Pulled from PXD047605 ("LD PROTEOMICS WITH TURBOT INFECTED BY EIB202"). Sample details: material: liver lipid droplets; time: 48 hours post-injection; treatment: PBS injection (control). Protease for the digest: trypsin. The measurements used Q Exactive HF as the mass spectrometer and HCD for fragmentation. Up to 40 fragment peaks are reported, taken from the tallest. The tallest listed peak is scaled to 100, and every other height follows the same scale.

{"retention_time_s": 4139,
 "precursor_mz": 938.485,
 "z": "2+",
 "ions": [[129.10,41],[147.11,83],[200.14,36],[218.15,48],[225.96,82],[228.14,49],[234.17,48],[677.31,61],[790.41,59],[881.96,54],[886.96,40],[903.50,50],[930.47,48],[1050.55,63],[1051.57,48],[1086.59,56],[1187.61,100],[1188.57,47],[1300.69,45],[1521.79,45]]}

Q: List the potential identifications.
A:
  NLQGYIHFLLGSADEAK	99%

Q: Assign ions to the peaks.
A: y1-H2O at 129.10 | y1 at 147.11 | a2 at 200.14 | y2 at 218.15 | b2 at 228.14 | y7 at 677.31 | y8 at 790.41 | y9 at 903.50 | y10 at 1050.55 | b9 at 1086.59 | y11 at 1187.61 | y12 at 1300.69